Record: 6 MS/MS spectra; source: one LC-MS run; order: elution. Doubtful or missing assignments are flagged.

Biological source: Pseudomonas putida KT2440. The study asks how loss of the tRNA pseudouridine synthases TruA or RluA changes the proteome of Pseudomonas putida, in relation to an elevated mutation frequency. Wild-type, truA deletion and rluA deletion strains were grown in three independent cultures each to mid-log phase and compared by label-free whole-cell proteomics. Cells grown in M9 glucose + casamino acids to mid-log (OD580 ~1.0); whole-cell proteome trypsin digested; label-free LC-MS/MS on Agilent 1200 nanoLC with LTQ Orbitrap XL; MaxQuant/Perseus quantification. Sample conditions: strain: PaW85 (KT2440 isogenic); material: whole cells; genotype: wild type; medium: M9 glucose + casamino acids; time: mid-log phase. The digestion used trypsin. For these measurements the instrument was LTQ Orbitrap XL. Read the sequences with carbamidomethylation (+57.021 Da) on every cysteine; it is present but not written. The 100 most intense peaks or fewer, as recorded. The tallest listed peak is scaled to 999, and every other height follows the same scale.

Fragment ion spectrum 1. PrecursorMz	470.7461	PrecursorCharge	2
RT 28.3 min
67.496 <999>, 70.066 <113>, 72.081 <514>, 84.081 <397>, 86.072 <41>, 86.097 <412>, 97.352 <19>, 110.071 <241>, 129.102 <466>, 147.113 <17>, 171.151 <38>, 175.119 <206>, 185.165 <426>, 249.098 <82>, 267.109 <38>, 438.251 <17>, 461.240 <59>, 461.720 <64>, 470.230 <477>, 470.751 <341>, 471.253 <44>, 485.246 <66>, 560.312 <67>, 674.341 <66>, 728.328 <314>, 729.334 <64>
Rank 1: unassigned

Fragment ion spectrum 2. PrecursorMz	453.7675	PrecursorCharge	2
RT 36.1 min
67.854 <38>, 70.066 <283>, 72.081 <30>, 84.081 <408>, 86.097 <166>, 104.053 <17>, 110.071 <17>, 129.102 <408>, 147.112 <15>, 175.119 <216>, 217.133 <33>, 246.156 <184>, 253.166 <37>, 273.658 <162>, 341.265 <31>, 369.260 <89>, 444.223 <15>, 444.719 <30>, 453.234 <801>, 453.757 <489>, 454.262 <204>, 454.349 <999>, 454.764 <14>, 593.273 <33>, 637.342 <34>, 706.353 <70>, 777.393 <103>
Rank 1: unidentified

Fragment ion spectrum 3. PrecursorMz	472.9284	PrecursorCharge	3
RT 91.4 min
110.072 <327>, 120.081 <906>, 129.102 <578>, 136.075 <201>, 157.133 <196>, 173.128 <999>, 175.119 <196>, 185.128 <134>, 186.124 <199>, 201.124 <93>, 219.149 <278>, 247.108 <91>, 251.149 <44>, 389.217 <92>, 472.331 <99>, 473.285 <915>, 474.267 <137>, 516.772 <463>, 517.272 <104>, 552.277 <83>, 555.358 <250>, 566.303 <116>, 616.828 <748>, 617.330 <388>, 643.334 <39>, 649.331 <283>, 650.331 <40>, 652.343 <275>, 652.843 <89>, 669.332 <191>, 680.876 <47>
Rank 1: LATVSAWATGQRR
How sure: 90%
Labelled peaks:
a2: 157.133
y1: 175.119
b2: 185.128
y9²⁺: 516.772
y9²⁺ isotope: 517.272
y10²⁺: 566.303
y11²⁺: 616.828
y11²⁺ isotope: 617.330
y12-H2O²⁺: 643.334
y12²⁺: 652.343
y12²⁺ isotope: 652.843

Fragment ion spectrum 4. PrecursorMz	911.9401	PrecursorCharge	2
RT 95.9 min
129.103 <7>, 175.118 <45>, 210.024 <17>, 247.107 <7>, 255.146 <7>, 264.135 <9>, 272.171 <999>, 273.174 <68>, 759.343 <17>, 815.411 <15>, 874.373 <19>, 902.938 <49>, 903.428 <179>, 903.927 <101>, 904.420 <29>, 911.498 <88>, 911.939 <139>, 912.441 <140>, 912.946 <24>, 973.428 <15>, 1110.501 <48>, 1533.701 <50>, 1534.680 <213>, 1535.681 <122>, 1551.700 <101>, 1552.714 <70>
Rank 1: QLVDEKHVDAWDDPR
How sure: 85%
Other contenders: anything else (confidence 15%)
Labelled peaks:
y1: 175.118
y2-NH3: 255.146
y2: 272.171
y2 isotope: 273.174
y6: 759.343
y7: 874.373
parent-H2O²⁺: 902.938
parent-NH3²⁺: 903.428
parent-NH3²⁺ isotope: 903.927
parent²⁺: 911.939
parent²⁺ isotope: 912.441
parent²⁺ 2nd isotope: 912.946
y8: 973.428
y9: 1110.501
b13-H2O: 1533.701
b13-NH3: 1534.680
b13-NH3 isotope: 1535.681
b13: 1551.700
b13 isotope: 1552.714

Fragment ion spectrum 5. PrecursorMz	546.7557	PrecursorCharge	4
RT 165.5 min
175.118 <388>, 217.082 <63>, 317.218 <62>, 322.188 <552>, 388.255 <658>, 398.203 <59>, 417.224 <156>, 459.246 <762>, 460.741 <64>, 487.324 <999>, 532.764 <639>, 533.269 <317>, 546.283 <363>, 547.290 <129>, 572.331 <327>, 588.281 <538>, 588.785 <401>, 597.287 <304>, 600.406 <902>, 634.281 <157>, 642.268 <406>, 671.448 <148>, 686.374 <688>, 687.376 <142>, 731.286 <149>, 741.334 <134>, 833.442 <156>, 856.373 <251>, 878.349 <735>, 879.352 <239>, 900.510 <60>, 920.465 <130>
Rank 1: none found
Seems to contain ions of: SPGGVDEVDNALVAGLK/3 at m/z 547.62, with y3 317.218, y4 388.255, b5 398.203, y5 487.324, y6 600.406, y7 671.448, b9 856.373, y9 900.510

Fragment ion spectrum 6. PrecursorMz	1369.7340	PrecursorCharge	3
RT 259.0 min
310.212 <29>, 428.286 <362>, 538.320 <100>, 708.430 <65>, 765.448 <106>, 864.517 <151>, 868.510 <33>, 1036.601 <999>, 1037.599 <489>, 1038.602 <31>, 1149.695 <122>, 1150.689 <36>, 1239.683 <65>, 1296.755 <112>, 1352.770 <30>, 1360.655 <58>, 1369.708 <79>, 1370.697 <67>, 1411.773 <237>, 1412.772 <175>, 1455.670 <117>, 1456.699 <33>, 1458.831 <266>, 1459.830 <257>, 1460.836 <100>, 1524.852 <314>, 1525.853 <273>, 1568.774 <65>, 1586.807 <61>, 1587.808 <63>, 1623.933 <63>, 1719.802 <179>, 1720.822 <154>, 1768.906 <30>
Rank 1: no reliable match